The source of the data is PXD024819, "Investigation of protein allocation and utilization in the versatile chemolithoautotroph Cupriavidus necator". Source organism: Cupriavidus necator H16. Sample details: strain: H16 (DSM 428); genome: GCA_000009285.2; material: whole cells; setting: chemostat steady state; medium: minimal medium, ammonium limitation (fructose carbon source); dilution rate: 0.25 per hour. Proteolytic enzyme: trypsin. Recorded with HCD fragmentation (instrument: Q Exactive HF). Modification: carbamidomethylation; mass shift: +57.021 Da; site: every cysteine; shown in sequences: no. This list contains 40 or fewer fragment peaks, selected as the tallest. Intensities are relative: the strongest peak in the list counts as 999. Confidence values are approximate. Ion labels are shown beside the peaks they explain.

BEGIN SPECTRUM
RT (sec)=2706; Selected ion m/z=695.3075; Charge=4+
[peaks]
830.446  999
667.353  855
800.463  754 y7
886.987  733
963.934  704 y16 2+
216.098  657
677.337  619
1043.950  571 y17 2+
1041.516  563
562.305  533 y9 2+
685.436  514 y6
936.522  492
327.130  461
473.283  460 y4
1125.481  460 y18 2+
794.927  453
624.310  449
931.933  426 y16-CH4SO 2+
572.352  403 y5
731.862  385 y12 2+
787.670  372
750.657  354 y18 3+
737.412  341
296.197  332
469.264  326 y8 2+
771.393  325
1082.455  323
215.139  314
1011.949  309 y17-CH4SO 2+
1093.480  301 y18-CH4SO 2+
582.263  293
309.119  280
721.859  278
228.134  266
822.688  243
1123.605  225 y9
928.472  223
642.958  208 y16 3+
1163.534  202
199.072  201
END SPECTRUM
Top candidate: ALESQYCGEMM(+15.99)HSDWHDLVANIR, uncertain; else ALESQYCGEM(+15.99)MHSDWHDLVANIR, uncertain
The peaks do not settle the modification site.
From protein: Uptake hydrogenase large subunit (hoxG, P31891)
Position in protein: 477-499